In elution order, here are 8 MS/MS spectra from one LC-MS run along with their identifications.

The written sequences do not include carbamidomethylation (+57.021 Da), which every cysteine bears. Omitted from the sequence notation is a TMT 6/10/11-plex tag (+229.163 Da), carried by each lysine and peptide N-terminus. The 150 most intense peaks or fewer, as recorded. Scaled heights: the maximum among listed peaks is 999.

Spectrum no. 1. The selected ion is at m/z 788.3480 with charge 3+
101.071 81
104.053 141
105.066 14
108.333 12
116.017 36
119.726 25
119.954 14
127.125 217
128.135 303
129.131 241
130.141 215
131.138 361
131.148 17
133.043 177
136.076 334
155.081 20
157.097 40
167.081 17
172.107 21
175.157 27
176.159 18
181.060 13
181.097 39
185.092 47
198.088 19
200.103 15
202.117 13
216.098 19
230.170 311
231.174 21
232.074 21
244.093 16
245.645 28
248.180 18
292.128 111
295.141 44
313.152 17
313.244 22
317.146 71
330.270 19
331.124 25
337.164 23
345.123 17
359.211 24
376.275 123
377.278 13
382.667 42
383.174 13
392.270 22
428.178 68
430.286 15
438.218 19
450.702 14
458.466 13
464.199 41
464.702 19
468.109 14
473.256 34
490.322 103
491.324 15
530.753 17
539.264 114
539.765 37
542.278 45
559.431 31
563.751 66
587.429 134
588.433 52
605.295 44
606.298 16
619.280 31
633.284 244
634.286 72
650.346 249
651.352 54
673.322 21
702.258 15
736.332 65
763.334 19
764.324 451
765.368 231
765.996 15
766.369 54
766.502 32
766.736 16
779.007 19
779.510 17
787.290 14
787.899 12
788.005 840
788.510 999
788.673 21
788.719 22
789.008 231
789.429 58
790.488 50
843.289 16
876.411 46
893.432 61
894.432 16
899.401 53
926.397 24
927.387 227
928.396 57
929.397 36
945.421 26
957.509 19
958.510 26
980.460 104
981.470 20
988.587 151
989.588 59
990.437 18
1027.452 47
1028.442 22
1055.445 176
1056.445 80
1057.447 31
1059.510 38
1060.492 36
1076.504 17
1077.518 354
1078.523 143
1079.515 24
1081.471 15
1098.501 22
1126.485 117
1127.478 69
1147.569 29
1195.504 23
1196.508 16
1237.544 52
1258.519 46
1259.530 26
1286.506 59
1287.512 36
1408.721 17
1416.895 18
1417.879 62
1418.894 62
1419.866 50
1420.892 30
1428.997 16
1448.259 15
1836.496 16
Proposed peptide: ENCMYQACPSQDCNK - near certain, 99%
Peak identities:
immonium Q 101.071
immonium M 104.053
reporter ion 127.125
reporter ion 128.135
reporter ion 129.131
reporter ion 130.141
reporter ion 131.138
reporter ion 131.148
immonium C(cam) 133.043
immonium Y 136.076
internal PS-CO 157.097
internal PS-H2O 167.081
internal QA-CO 172.107
internal PS 185.092
internal SQ-H2O 198.088
internal QA 200.103
internal SQ 216.098
intact tag 230.170
intact tag iso1 231.174
internal AC 232.074
internal QD 244.093
internal YQ 292.128
internal SQD 331.124
internal CPS 345.123
b1 359.211
y1 376.275
y1 iso1 377.278
internal PSQD 428.178
y5-H2O^2 438.218
b2 473.256
y2 490.322
y2 iso1 491.324
y7-NH3^2 530.753
y7^2 539.264
y7^2 iso1 539.765
a3 605.295
a3 iso1 606.298
y8^2 619.280
b3 633.284
b3 iso1 634.286
y3 650.346
y3 iso1 651.352
a4 736.332
b4 764.324
y4 765.368
y4 iso1 766.369
y5-NH3 876.411
y5 893.432
y5 iso1 894.432
b5 927.387
b5 iso1 928.396
b5 iso2 929.397
y6 980.460
y6 iso1 981.470
a6 1027.452
b6 1055.445
b6 iso1 1056.445
b6 iso2 1057.447
y7-H2O 1059.510
y7-NH3 1060.492
y7 1077.518
y7 iso1 1078.523
b7 1126.485
b7 iso1 1127.478
y8 1237.544
a8 1258.519
a8 iso1 1259.530
b8 1286.506
b8 iso1 1287.512

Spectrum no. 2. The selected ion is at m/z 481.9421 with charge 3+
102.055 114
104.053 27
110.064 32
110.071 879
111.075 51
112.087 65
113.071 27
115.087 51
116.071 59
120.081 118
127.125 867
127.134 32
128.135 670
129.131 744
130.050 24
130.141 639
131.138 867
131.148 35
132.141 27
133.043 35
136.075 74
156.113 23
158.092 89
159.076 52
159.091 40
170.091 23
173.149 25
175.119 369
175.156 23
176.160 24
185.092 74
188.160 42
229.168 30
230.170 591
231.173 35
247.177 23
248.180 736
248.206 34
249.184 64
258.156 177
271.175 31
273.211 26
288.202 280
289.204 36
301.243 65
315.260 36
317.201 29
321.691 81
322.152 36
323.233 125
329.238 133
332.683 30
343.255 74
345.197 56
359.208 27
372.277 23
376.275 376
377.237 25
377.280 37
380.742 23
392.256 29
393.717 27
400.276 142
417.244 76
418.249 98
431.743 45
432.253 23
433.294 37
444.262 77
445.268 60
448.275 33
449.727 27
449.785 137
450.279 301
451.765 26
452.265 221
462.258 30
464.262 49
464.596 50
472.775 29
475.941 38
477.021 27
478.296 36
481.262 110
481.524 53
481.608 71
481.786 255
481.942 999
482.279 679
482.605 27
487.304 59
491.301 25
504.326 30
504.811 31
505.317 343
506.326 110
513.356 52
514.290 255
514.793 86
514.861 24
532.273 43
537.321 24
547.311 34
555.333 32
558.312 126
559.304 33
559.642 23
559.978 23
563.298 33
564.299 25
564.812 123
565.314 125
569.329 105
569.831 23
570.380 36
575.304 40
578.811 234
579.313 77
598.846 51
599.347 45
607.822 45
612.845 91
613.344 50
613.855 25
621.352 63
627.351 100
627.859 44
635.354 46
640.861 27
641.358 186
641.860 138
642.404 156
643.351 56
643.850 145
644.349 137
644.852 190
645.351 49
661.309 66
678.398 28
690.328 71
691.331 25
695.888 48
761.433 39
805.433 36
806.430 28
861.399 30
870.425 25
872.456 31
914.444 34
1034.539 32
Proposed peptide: VALGGREDELR - near certain, 99%
Peak identities:
immonium E 102.055
immonium R-NH3 112.087
reporter ion 127.125
reporter ion 127.134
reporter ion 128.135
reporter ion 129.131
reporter ion 130.141
reporter ion 131.138
reporter ion 131.148
reporter ion iso1 132.141
y1-NH3 158.092
y1 175.119
intact tag 230.170
intact tag iso1 231.173
y2-NH3 271.175
y2 288.202
y2 iso1 289.204
a1 301.243
y5-H2O^2 322.152
b1 329.238
a2 372.277
b6^2 392.256
b2 400.276
y3 417.244
precursor-H2O^3 475.941
precursor^3 481.942
precursor^3 iso1 482.279
b3 513.356
b8^2 514.290
b8^2 iso1 514.793
y4 532.273
b4 570.380
b9^2 578.811
b9^2 iso1 579.313
b10^2 635.354
y5 661.309
y8-NH3 914.444

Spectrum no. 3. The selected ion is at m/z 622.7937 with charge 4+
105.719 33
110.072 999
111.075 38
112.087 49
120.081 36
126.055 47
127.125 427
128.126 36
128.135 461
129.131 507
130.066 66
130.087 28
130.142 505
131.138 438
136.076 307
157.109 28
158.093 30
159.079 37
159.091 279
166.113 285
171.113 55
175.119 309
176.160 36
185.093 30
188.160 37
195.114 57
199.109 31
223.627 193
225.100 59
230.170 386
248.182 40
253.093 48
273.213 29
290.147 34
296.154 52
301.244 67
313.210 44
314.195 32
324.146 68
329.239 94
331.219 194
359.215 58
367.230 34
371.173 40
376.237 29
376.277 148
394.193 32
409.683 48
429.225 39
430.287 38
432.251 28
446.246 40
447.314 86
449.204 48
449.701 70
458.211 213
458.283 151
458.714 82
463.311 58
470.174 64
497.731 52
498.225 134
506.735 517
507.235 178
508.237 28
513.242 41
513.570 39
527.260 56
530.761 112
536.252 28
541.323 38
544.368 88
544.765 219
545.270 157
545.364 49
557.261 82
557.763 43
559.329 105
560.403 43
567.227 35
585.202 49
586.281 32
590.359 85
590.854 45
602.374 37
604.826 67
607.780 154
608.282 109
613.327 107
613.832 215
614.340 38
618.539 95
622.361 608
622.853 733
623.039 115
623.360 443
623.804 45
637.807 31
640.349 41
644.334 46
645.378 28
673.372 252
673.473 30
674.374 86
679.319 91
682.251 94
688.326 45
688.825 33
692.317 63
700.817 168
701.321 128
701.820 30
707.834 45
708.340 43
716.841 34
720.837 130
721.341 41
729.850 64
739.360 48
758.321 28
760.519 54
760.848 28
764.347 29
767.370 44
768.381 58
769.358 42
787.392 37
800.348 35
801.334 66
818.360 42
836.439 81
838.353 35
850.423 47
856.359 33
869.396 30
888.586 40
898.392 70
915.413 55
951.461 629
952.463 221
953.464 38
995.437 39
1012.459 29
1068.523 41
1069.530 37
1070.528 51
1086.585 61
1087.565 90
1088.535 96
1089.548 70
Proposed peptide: VETNYDHWTTPPPCDDRR - near certain, 99%
Peak identities:
immonium H 110.072
immonium H iso1 111.075
immonium R-NH3 112.087
reporter ion 127.125
reporter ion 128.126
reporter ion 128.135
reporter ion 129.131
reporter ion 130.142
reporter ion 131.138
immonium Y 136.076
y1-H2O 157.109
y1-NH3 158.093
immonium W 159.091
y2^2 166.113
internal TP-CO 171.113
y1 175.119
internal PP 195.114
internal TP 199.109
y3^2 223.627
internal DH-CO 225.100
intact tag 230.170
internal DH 253.093
a1 301.244
y2-H2O 313.210
y2-NH3 314.195
internal HW 324.146
b1 329.239
y2 331.219
y6^2 409.683
y3-NH3 429.225
a2 430.287
y3 446.246
y7-H2O^2 449.204
y7-NH3^2 449.701
y7^2 458.211
b2 458.283
y7^2 iso1 458.714
internal PPCD 470.174
y8-H2O^2 497.731
y8-NH3^2 498.225
y8^2 506.735
y8^2 iso1 507.235
y12^3 513.242
b7-NH3^2 536.252
b3-H2O 541.323
b7^2 544.765
b7^2 iso1 545.270
y9^2 557.261
y9^2 iso1 557.763
b3 559.329
internal PPPCD 567.227
internal PPCDD 585.202
y10^2 607.780
y10^2 iso1 608.282
precursor-NH3^4 618.539
b8^2 637.807
a4 645.378
b4 673.372
b4 iso1 674.374
b9-H2O^2 679.319
internal PPPCDD 682.251
b9^2 688.326
b9^2 iso1 688.825
y11-NH3^2 692.317
y11^2 700.817
y11^2 iso1 701.321
y11^2 iso2 701.820
b10-H2O^2 729.850
y12^2 769.358
y6-H2O 800.348
y6-NH3 801.334
y6 818.360
b5 836.439
y7-NH3 898.392
y7 915.413
b6 951.461
b6 iso1 952.463
b6 iso2 953.464
y8-NH3 995.437
y8 1012.459
b7-H2O 1070.528
b7 1088.535
b7 iso1 1089.548

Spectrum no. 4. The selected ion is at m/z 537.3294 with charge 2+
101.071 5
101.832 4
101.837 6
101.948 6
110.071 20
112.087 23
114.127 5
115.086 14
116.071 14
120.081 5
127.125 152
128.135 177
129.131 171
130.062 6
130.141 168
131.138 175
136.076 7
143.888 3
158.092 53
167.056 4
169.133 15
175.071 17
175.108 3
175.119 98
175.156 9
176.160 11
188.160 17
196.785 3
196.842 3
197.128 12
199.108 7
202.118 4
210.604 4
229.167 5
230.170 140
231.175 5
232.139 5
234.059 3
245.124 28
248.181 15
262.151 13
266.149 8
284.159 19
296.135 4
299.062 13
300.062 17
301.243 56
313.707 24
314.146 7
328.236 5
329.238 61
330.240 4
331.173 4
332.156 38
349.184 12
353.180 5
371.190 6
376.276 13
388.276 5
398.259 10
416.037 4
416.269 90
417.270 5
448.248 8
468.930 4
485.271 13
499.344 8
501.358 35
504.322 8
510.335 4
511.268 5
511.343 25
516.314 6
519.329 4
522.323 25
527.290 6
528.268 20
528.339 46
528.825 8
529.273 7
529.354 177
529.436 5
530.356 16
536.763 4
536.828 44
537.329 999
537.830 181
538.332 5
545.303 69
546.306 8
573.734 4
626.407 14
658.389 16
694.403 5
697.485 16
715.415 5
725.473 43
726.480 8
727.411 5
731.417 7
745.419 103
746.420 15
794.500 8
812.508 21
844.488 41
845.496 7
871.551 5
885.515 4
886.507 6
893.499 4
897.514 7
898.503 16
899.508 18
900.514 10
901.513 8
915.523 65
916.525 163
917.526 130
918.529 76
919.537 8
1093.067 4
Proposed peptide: VSIPVSSR - near certain, 99%
Peak identities:
immonium R-NH3 112.087
reporter ion 127.125
reporter ion 128.135
reporter ion 129.131
reporter ion 130.141
reporter ion 131.138
y1-NH3 158.092
internal PV-CO 169.133
internal SS 175.071
y1 175.119
internal PV 197.128
intact tag 230.170
intact tag iso1 231.175
y2-NH3 245.124
y2 262.151
internal PVS-H2O 266.149
internal PVS 284.159
a1 301.243
b1 329.238
b1 iso1 330.240
y3-H2O 331.173
y3-NH3 332.156
y3 349.184
internal PVSS 371.190
a2 388.276
b2-H2O 398.259
b2 416.269
b2 iso1 417.270
y4 448.248
a3 501.358
b3-H2O 511.343
y5-H2O 527.290
b3 529.354
b3 iso1 530.356
precursor^2 537.329
precursor^2 iso1 537.830
precursor^2 iso2 538.332
y5 545.303
y5 iso1 546.306
b4 626.407
y6 658.389
a5 697.485
b5 725.473
b5 iso1 726.480
y7-H2O 727.411
y7 745.419
y7 iso1 746.420
b6-H2O 794.500
b6 812.508

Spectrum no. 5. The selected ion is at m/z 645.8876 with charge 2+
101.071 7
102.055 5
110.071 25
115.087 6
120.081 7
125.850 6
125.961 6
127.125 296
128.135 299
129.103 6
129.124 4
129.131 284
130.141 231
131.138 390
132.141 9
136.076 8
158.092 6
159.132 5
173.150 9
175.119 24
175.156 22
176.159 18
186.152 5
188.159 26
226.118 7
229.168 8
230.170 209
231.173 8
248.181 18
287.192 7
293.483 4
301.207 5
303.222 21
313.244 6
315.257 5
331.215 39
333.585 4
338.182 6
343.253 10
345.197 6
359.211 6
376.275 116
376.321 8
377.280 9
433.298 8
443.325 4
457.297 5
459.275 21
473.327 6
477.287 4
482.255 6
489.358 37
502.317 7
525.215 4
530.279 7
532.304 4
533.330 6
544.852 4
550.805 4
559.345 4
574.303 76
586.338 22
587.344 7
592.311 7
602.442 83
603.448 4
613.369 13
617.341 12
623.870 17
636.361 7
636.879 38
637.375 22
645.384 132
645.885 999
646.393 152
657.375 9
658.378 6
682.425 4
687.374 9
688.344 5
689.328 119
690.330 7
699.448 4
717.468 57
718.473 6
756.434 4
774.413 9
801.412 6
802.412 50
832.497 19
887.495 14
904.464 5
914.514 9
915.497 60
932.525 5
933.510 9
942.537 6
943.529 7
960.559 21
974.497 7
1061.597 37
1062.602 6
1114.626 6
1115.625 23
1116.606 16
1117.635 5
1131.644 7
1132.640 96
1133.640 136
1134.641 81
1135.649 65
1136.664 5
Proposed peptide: TQDDLLK - near certain, 99%
Peak identities:
immonium Q 101.071
reporter ion 127.125
reporter ion 128.135
reporter ion 129.131
reporter ion 130.141
reporter ion 131.138
reporter ion iso1 132.141
intact tag 230.170
intact tag iso1 231.173
a1 303.222
b1 331.215
y1 376.275
y1 iso1 377.280
b2 459.275
y2 489.358
b3 574.303
y3 602.442
y3 iso1 603.448
precursor-H2O^2 636.879
precursor^2 645.885
precursor^2 iso1 646.393
b4 689.328
b4 iso1 690.330
y4 717.468
y4 iso1 718.473
a5 774.413
b5 802.412
y5 832.497
a6 887.495
b6 915.497
y6-H2O 942.537
y6-NH3 943.529
y6 960.559

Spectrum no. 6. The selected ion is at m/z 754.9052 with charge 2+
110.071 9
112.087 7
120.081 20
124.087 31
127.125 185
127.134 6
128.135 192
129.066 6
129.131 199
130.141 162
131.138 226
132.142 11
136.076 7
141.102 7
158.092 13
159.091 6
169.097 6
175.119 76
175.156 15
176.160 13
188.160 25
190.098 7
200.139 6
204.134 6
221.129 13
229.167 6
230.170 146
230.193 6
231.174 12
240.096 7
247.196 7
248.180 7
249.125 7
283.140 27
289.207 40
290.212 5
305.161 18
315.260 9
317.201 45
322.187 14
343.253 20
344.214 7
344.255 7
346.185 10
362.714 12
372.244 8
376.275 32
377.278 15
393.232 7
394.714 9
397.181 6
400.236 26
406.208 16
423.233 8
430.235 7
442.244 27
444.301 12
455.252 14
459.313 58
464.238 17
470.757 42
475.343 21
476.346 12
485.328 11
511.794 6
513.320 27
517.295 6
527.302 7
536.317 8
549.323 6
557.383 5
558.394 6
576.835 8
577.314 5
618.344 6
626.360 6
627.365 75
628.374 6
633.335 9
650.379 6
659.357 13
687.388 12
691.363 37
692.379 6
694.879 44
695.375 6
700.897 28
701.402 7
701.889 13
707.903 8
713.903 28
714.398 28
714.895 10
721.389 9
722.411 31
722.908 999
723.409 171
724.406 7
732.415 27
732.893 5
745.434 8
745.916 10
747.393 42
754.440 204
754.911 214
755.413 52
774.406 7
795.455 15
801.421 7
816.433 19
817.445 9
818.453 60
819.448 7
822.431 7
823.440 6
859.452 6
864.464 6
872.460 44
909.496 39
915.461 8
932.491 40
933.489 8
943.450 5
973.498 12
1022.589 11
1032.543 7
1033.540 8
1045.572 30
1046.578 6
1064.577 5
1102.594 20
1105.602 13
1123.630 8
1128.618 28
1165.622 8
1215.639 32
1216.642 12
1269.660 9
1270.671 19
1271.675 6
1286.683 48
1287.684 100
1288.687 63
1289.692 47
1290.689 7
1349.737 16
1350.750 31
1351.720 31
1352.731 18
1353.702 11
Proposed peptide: SM(+15.99)INPANITFR - near certain, 99%
Peak identities:
immonium R-NH3 112.087
immonium F 120.081
reporter ion 127.125
reporter ion 127.134
reporter ion 128.135
reporter ion 129.131
reporter ion 130.141
reporter ion 131.138
reporter ion iso1 132.142
y1-NH3 158.092
y1 175.119
intact tag 230.170
intact tag iso1 231.174
a1 289.207
a1 iso1 290.212
y2-NH3 305.161
b1 317.201
y2 322.187
b2-CH4SO 400.236
y3-NH3 406.208
y3 423.233
b2 464.238
b3-CH4SO 513.320
y4 536.317
a3 549.323
b3 577.314
b4-CH4SO 627.365
b4-CH4SO iso1 628.374
y5-NH3 633.335
b4 691.363
y6 721.389
precursor-CH4SO^2 722.908
precursor-CH4SO^2 iso1 723.409
precursor^2 754.911
precursor^2 iso1 755.413
b6-CH4SO 795.455
y7-NH3 801.421
y7 818.453
b6 859.452
b7-CH4SO 909.496
y8-NH3 915.461
y8 932.491
y8 iso1 933.489
b7 973.498
y9 1045.572
y9 iso1 1046.578
b9-CH4SO 1123.630
y10-CH4SO 1128.618

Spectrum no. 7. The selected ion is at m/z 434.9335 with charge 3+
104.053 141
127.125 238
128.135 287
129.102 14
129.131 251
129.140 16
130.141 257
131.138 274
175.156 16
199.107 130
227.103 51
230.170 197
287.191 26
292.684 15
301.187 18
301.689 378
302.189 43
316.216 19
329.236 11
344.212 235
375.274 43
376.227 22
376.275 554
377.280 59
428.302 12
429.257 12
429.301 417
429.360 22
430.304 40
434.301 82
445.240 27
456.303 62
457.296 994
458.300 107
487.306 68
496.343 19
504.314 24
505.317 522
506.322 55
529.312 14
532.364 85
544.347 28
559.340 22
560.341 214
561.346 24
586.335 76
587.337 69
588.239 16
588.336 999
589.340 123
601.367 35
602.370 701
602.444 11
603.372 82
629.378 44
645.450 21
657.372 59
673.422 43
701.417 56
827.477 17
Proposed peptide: GGIMIPEK - near certain, 99%
Peak identities:
immonium M 104.053
reporter ion 127.125
reporter ion 128.135
reporter ion 129.131
reporter ion 129.140
reporter ion 130.141
reporter ion 131.138
internal PE-CO 199.107
internal PE 227.103
intact tag 230.170
b1 287.191
y3-H2O^2 292.684
y3^2 301.689
y3^2 iso1 302.189
a2 316.216
b2 344.212
y1 376.275
y1 iso1 377.280
precursor-NH3^3 429.257
a3 429.301
a3 iso1 430.304
b3 457.296
b3 iso1 458.300
y2-H2O 487.306
y2 505.317
y2 iso1 506.322
a4 560.341
a4 iso1 561.346
b4 588.336
b4 iso1 589.340
y3 602.370
y3 iso1 603.372
a5 673.422
b5 701.417

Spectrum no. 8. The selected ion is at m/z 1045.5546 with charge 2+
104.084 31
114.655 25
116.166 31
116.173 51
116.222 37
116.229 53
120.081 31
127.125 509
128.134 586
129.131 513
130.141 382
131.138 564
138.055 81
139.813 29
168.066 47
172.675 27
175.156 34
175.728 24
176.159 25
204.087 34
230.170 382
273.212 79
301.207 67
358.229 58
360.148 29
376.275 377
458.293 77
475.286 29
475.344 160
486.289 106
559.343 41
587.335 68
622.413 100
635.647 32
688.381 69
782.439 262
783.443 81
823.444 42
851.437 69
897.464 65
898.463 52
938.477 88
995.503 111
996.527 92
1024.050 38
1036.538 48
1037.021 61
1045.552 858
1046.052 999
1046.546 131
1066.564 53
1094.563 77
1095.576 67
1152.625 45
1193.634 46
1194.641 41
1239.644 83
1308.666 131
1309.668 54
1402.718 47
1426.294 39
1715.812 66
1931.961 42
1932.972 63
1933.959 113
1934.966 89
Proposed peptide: AGQTTYSGVVDCFVK - near certain, 99%
Peak identities:
immonium F 120.081
reporter ion 127.125
reporter ion 128.134
reporter ion 129.131
reporter ion 130.141
reporter ion 131.138
intact tag 230.170
a1 273.212
b1 301.207
b2 358.229
y1 376.275
a3 458.293
y2 475.344
b3 486.289
a4 559.343
b4 587.335
y3 622.413
b5 688.381
y4 782.439
y4 iso1 783.443
a6 823.444
b6 851.437
y5 897.464
y5 iso1 898.463
b7 938.477
b8 995.503
y6 996.527
precursor-H2O^2 1036.538
precursor-NH3^2 1037.021
precursor^2 1045.552
precursor^2 iso1 1046.052
precursor^2 iso2 1046.546
a9 1066.564
b9 1094.563
y8 1152.625
b10 1193.634
b10 iso1 1194.641
y9 1239.644
b11 1308.666
b11 iso1 1309.668
y10 1402.718

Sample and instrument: The specimen is from Gallus gallus. Sample conditions: strain: specific-pathogen-free chicken; material: bursa of Fabricius; fraction: 5. The protease used was trypsin. Instrument used: Q Exactive Plus. Fragmentation used: HCD.